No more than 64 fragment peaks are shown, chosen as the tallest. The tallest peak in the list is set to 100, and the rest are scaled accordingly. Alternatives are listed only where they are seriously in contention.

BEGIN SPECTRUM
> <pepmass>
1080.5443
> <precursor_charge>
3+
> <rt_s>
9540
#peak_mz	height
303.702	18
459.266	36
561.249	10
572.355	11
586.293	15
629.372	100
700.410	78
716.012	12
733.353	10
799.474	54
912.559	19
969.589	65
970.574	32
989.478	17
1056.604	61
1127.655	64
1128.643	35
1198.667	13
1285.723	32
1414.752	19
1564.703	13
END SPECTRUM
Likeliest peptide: NPNLFFAGQMTGVEGYVESAASGLVAGINAVR (90%)
Modified residues: none | Calculated mass: 3238.6081 Da | Mass error: +0.9 ppm | Matched intensity: 83% | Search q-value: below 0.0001 | From protein: Methylenetetrahydrofolate--tRNA-(uracil-5-)-methyltransferase TrmFO (trmFO, P05428) | Location: 340-371 | Taxon: Streptococcus mutans
Fragment assignments: 459.266: y4+, 572.355: y5+, 586.293: b5+, 629.372: y6+, 700.410: y7+, 733.353: b6+, 799.474: y8+, 912.559: y9+, 969.589: y10+, 989.478: b9+, 1056.604: y11+, 1127.655: y12+, 1198.667: y13+, 1285.723: y14+, 1414.752: y15+

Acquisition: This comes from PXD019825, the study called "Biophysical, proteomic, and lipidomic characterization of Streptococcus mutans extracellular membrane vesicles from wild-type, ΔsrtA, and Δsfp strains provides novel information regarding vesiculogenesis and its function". In terms of species, the sample is from Streptococcus mutans serotype C. Sample details: material: cytoplasmic membrane; medium: Terleckyj defined medium; genotype: srtA deletion. The digest was prepared with trypsin. Which instrument? Q Exactive HF.